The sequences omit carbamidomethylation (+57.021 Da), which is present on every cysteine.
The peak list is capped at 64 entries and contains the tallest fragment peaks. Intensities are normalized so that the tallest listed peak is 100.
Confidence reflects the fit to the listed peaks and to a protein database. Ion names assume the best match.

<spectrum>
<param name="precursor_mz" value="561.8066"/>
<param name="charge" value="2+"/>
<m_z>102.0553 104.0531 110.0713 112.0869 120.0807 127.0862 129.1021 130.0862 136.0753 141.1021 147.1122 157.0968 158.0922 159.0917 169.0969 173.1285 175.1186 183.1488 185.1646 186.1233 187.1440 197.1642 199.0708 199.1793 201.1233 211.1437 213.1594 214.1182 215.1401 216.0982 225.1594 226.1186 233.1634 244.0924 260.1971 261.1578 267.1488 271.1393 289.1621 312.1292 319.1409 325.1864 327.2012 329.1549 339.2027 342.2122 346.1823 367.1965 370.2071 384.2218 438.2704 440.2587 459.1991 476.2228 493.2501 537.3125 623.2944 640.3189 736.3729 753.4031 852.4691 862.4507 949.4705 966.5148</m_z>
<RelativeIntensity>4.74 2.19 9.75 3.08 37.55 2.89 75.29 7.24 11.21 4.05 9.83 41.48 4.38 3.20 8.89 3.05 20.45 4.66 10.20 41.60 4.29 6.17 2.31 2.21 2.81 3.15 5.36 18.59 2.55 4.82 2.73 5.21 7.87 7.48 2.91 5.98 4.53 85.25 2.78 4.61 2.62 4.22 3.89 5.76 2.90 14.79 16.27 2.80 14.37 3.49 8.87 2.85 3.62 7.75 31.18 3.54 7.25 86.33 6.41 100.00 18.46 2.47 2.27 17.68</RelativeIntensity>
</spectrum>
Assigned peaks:
* 175.1186 = y1+ +R
* 289.1621 = y2+ +N
* 346.1823 = y3+ +G
* 493.2501 = y4+ +F
* 640.3189 = y5+ +F
* 753.4031 = y6+ +L
* 852.4691 = y7+ +V
* 966.5148 = y8+ +N
* 157.0968 = b2+ +GV
* 271.1393 = b3+ +N
* 370.2071 = b4+ +V
* 158.0922 = y1-NH3+
* 329.1549 = y3-NH3+
* 476.2228 = y4-NH3+
* 623.2944 = y5-NH3+
* 736.3729 = y6-NH3+
* 129.1021 = a2+
* 342.2122 = a4+
* 185.1646 = internal VL-CO
* 186.1233 = internal VN-CO
* 213.1594 = internal VL
* 214.1182 = internal VN
* 233.1634 = internal LF-CO
* 261.1578 = internal LF
* 319.1409 = internal FGN
* 327.2012 = internal NVL
* 112.0869 = Imm-R-NH3
* 120.0807 = Imm-F
First choice: GVNVLFFGNR [very high]
PTMs: none; Elemental formula: C52H79N15O13; Theoretical neutral mass: 1121.5982 Da; Mass error: +0.4 ppm; Intensity explained: 81%; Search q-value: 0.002; Residues whose order the peaks leave open: G1-V2

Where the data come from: Enzyme: trypsin. The instrument in this experiment was Q Exactive. Note that fragments of known charge are reported as if singly charged.